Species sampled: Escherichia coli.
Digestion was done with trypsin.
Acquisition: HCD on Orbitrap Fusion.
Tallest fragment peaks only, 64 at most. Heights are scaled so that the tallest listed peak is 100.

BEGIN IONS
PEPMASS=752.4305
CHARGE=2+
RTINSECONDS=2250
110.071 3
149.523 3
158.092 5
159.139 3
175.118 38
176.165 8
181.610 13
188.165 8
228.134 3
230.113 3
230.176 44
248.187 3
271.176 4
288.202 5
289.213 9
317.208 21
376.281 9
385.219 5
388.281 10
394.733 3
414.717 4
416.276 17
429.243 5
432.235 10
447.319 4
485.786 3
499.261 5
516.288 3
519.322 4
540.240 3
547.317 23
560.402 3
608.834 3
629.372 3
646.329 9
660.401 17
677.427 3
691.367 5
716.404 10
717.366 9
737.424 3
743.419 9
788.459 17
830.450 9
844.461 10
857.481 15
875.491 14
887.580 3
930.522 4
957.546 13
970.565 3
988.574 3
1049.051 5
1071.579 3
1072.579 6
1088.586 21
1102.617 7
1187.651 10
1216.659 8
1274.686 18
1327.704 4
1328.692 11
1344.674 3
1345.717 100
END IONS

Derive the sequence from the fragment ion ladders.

The neutral mass of the precursor (m/z 752.4305, 2+) is 1502.846 Da.

y ladder as read from the C-terminus, with water plus a proton (19.018) as the base:
y1 175.118: +156.100 = R
y2 288.202: +113.084 = L/I
y4 516.288: +228.086 = tentatively M + P, or N + N, order unknown
y5 629.372: +113.084 = L/I
y6 716.404: +87.032 = S
y7 844.461: +128.057 = Q
y8 957.546: +113.085 = L/I
y9 1088.586: +131.040 = M
y10 1187.651: +99.065 = V
From the last y ion to the whole peptide (MH+): 316.20 = S with the terminal +229.16

Take a proton (1.007) as the start and read the b series from the N-terminus:
b1 317.208: +316.201 = S with the terminal +229.16
b2 416.276: +99.068 = V
b3 547.317: +131.041 = M
b4 660.401: +113.084 = L/I
b5 788.459: +128.058 = Q
b6 875.491: +87.032 = S
b7 988.574: +113.083 = L/I
b8 1102.617: +114.043 = N
b9 1216.659: +114.042 = N
Mass difference, last b ion to MH+ minus H2O: 269.18 = tentatively L/I + R, order unknown

Answer: the peptide is [TMT6plex]-SVMLQSLNNIR, with calculated mass 1502.844 Da. The masses do not tell L from I, so that choice is not read from the ladders.

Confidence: 99%
Labelled peaks: y1 (175.12) | y2 (288.20) | y4 (516.29) | y5 (629.37) | y6 (716.40) | y7 (844.46) | y8 (957.55) | y9 (1088.59) | y10 (1187.65) | b1 (317.21) | b2 (416.28) | b3 (547.32) | b4 (660.40) | b5 (788.46) | b6 (875.49) | b7 (988.57) | b8 (1102.62) | b9 (1216.66) | y1-17 (158.09) | y2-17 (271.18) | y3-17 (385.22) | y4-17 (499.26) | y9-17 (1071.58) | b6-18 (857.48) | b7-18 (970.57) | a2 (388.28) | a3 (519.32) | prec-18^2+ (743.42) | LN internal (228.13)